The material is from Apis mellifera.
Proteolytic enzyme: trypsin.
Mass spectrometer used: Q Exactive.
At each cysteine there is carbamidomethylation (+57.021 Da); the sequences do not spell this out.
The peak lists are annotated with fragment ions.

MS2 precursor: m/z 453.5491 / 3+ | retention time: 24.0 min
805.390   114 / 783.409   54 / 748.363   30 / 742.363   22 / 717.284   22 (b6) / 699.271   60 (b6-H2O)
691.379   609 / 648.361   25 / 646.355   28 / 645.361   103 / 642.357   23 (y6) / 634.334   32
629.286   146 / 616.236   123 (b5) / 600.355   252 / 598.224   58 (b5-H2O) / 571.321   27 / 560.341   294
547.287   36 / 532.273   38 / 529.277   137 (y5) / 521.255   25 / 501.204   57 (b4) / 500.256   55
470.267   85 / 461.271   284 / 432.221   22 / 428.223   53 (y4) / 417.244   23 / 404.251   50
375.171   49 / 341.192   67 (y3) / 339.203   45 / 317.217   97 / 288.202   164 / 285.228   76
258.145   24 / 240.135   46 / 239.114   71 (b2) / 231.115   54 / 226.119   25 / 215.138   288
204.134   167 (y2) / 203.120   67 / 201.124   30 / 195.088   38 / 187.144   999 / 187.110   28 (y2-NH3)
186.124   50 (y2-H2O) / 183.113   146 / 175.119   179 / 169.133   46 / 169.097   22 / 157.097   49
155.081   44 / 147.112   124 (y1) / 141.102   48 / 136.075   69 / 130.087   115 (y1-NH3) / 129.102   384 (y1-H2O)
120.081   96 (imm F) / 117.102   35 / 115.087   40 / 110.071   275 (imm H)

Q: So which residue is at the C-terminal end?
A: Lysine (K).

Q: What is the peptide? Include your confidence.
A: HTFDDTLTSHGK, 99%
Probably mixed in: TLMVGSLGK [z=2] - 215.138: b2, 317.217: y3, 404.251: y4, 461.271: y5, 560.341: y6, 691.379: y7